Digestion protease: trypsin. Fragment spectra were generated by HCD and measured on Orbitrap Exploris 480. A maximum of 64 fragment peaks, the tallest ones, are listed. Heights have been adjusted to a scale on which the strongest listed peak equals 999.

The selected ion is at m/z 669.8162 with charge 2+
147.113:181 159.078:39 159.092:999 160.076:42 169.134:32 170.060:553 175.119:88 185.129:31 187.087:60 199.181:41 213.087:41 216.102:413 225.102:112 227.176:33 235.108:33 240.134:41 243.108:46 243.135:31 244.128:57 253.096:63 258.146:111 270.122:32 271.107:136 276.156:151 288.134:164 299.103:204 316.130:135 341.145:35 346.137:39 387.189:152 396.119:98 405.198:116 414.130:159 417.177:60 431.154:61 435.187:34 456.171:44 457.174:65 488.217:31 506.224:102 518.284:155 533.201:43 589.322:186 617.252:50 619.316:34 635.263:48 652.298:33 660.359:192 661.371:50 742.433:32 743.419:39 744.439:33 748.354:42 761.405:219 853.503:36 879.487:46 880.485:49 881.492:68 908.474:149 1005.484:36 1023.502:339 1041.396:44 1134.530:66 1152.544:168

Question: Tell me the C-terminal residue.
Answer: Lysine, K.

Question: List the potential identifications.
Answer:
1. WEDFTAALEEK 99%

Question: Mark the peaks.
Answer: 147.113 -> y1; 159.092 -> imm. W; 185.129 -> internal AL; 243.135 -> internal LE; 244.128 -> internal TAA; 258.146 -> y2-H2O; 276.156 -> y2; 288.134 -> a2; 316.130 -> b2; 387.189 -> y3-H2O; 405.198 -> y3; 431.154 -> b3; 435.187 -> internal DFTA; 518.284 -> y4; 589.322 -> y5; 660.359 -> y6; 761.405 -> y7; 908.474 -> y8; 1005.484 -> y9-H2O; 1023.502 -> y9; 1134.530 -> y10-H2O; 1152.544 -> y10